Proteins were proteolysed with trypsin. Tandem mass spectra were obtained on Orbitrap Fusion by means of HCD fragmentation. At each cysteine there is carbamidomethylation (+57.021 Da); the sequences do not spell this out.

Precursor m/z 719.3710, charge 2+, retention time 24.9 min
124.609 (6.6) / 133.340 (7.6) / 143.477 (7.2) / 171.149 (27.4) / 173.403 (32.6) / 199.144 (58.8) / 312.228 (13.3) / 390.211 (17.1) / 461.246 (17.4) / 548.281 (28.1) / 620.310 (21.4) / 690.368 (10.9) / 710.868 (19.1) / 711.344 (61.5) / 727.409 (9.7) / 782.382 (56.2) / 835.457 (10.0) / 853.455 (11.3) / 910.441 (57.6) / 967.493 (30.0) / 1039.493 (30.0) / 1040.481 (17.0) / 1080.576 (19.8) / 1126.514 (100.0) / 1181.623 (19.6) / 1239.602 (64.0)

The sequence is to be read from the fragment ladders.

The precursor m/z of 719.3710 at charge 2+ translates to a neutral mass of 1436.727 Da.

y ions read from the C-terminal end; the starting point is water plus a proton (19.018):
y(n) 390.211: +371.193 = an open gap
y(n) 461.246: +71.035 = A
y(n) 548.281: +87.035 = S
y(n) 711.344: +163.063 = Y
y(n) 782.382: +71.038 = A
y(n) 910.441: +128.059 = Q
y(n) 1039.493: +129.052 = E
y(n) 1126.514: +87.021 = S
y(n) 1239.602: +113.088 = L/I
Last y ion to MH+: 198.13 = maybe V + V

b series | from N-terminus | start H+ (1.007):
b2 199.144: +198.137 = maybe V + V
b3 312.228: +113.084 = L/I
b(n) 727.409: +415.181 = an open gap

These singly charged ions give only part of the sequence: (198.137 Da)LSEQAYSA(371.193 Da). L stands for leucine or isoleucine, which have the same mass.

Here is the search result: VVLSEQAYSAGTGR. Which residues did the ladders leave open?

198.137 Da is VV, whose residues add up to 198.137.
371.193 Da is GTGR, whose residues add up to 371.192.
Calculated mass 1436.726 Da; observed 1436.727 Da.

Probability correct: 0.99
Fragment annotation: [(1126.51, "y11"), (1239.60, "y12"), (711.34, "y7"), (199.14, "b2"), (910.44, "y9"), (782.38, "y8"), (1039.49, "y10"), (548.28, "y6"), (171.15, "a2"), (620.31, "y12^2+"), (710.87, "p-17^2+"), (461.25, "y5"), (390.21, "y4"), (312.23, "b3"), (727.41, "b7")]